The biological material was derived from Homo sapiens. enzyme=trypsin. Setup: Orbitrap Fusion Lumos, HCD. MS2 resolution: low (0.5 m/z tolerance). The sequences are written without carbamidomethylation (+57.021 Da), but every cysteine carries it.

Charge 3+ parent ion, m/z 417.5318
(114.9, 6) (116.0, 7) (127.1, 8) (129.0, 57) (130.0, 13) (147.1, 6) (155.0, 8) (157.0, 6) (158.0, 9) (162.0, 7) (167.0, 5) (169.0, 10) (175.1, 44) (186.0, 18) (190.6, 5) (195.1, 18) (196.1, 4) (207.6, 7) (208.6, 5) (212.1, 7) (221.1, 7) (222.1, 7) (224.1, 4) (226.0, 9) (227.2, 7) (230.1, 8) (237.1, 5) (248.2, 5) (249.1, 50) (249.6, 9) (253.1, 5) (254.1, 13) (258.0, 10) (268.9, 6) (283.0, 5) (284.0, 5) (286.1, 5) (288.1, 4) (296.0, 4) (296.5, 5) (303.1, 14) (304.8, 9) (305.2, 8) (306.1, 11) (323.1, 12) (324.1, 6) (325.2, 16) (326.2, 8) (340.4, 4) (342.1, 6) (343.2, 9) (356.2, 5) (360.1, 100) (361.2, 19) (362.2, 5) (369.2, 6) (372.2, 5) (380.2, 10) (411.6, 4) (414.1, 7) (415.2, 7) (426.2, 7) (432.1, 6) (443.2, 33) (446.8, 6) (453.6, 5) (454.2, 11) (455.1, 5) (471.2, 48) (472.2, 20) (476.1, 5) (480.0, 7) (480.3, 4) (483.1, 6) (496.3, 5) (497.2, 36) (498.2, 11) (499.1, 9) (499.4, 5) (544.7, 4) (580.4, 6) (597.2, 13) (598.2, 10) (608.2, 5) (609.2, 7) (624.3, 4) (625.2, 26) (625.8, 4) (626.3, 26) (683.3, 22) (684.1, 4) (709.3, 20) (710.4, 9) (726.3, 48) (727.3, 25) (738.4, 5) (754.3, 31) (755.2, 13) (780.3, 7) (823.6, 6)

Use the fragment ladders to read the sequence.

The precursor's neutral mass is 1249.574 Da, given m/z 417.5318 and charge 3+.

y ladder, read from the C-terminal end, beginning with water plus a proton (19.018):
y1 175.1: +156.1 = R
y2 303.1: +128.0 = K/Q
y3 360.1: +57.0 = G
y4 497.2: +137.1 = H
y ion 683.3: +186.1 = a gap consistent with W, or A + D, or E + G, or S + V
y ion 780.3: +97.0 = P
Delta (MH+ - last y): 470.3 = a stretch of undetermined residues

b ions in order from the N-terminus, measured from a proton (1.007):
b2 254.1: +253.1 = a gap consistent with P + R
b3 414.1: +160.0 = C(+57.02)
b4 471.2: +57.1 = G
b6 625.2: +154.0 = a gap consistent with G + P
b7 754.3: +129.1 = E

Joining the ladders at b 625.2 and y 683.3: 56.9 = G

These steps get as far as {253.1}CGPGEHG(K/Q)R, leaving the gaps open.

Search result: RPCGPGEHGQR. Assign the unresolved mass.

253.1 = RP (calculated 253.154)
The peptide's calculated mass is 1249.573 Da.

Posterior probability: 99%
Matched peaks: a1 at 129.0, y1 at 175.1, b2-NH3 at 237.1, y4(2+) at 249.1, b2 at 254.1, y2-NH3 at 286.1, y2 at 303.1, y3 at 360.1, y3+i at 361.2, b3 at 414.1, a4 at 443.2, b4-NH3 at 454.2, b4 at 471.2, b4+i at 472.2, y4 at 497.2, y4+i at 498.2, b6 at 625.2, y6 at 683.3, y6+i at 684.1, b7 at 754.3, b7+i at 755.2, y7 at 780.3